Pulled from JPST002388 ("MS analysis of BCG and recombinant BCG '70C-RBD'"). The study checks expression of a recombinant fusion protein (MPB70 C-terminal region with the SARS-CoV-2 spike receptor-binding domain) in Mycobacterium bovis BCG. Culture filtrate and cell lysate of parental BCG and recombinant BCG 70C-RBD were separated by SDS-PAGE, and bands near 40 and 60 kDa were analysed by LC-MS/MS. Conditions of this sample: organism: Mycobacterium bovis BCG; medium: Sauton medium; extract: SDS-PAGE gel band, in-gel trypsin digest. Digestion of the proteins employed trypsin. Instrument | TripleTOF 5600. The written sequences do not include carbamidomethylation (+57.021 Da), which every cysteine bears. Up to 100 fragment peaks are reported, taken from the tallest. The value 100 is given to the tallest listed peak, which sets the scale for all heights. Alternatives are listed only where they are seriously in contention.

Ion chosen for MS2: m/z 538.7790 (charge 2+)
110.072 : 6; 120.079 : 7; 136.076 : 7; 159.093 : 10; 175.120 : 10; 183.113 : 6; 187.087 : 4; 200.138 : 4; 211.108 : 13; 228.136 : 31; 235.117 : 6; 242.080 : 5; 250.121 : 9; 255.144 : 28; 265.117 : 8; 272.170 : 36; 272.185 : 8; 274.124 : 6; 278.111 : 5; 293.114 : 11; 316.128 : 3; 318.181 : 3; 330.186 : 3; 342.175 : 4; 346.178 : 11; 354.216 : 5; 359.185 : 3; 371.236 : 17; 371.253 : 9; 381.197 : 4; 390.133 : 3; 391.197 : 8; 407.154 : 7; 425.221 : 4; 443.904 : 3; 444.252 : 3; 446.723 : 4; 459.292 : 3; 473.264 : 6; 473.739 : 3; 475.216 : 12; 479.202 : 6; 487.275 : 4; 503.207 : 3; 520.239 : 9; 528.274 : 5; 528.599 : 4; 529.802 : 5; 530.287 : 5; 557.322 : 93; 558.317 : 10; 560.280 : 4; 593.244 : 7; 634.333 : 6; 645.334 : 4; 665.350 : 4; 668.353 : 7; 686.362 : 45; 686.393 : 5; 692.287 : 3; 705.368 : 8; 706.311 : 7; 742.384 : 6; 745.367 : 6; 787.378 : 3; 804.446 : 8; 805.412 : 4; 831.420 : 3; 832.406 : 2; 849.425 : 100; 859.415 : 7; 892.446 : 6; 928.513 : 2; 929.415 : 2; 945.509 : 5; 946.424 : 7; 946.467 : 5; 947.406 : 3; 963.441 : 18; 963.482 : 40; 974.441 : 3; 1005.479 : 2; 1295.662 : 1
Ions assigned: 175.120: y1 +R; 272.170: y2 +P; 371.236: y3 +V; 557.322: y4 +W; 686.362: y5 +E; 849.425: y6 +Y; 425.221: y6²⁺; 963.482: y7 +N; 228.136: b2 +IN; 391.197: b3 +Y; 520.239: b4 +E; 706.311: b5 +W; 255.144: y2-NH3; 354.216: y3-NH3; 668.353: y5-H2O; 831.420: y6-H2O; 832.406: y6-NH3; 946.424: y7-NH3; 211.108: b2-NH3; 503.207: b4-NH3; 787.378: b6-H2O; 200.138: a2; 250.121: int NY-CO; 265.117: int YE-CO; 278.111: int NY; 293.114: int YE; 316.128: int EW; 407.154: int NYE; 136.076: immonium Y; 159.093: immonium W
Peptide candidates:
- INYEWVPR (confidence 99%)
Precursor mass error: -1.5 ppm
Precursor neutral mass: 1075.543 Da
Residues whose order the peaks leave open: none